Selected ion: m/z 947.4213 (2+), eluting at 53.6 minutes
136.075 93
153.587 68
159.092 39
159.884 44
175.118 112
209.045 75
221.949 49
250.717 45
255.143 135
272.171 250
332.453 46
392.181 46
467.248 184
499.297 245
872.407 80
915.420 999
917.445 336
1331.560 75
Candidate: ATYSM[Oxidation]EFDRYDQVPR
Confidence in the match: fairly high, 90%
Next best: n/a
Modifications: oxidation on M5
Molecular formula: C82H120N22O28S
Error: -4.4 ppm
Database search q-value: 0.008
Protein's organism: Nitrospira moscoviensis
Neutral mass: 1892.828 Da
Order not fixed by the main ion series: A1-D8, R9-D11, Q12-V13
Fragment ions:
y(1) 175.118
y(2) 272.171
y(4) 499.297
y(7)(2+) 467.248
y(2)-17 255.143
b(11)-64 1331.560
precursor-64(2+) 915.420
imm(Y) 136.075

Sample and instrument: Species: Nitrospira moscoviensis. Sample conditions: run type: fraction series; strain: M-1; genome: NZ_CP011801.1; material: cells; medium: NOB mineral salts medium with nitrite; setting: membrane bioreactor, steady state; extract: soluble protein fraction, high pH reversed-phase fractionated; fraction: high pH fraction 3. The sample was digested using trypsin. Spectra from Q Exactive.